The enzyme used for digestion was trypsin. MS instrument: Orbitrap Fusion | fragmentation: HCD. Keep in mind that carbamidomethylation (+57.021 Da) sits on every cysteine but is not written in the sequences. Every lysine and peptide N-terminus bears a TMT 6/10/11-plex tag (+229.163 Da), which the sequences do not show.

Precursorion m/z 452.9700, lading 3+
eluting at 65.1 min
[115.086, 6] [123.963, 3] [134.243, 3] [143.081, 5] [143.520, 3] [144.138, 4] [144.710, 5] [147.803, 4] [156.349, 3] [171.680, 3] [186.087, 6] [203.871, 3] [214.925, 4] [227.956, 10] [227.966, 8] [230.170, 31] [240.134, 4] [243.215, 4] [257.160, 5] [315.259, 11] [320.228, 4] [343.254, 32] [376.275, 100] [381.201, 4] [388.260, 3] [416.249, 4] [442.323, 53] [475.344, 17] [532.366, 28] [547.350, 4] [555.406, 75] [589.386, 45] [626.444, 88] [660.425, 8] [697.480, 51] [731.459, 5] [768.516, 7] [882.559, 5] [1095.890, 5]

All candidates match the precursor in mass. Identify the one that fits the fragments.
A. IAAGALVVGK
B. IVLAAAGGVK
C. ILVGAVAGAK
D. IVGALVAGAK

The answer is B, IVLAAAGGVK. Ion types: b and y; matched: 3 for A, 13 for B, 3 for C and 3 for D.

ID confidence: almost certain, 99%
Identified fragments:
m/z 115.086: int. AA-28
m/z 143.081: int. AA
m/z 186.087: int. AGG
m/z 230.170: whole tag
m/z 315.259: a1
m/z 343.254: b1
m/z 376.275: y1
m/z 442.323: b2
m/z 475.344: y2
m/z 532.366: y3
m/z 555.406: b3
m/z 589.386: y4
m/z 626.444: b4
m/z 660.425: y5
m/z 697.480: b5
m/z 731.459: y6
m/z 768.516: b6
m/z 882.559: b8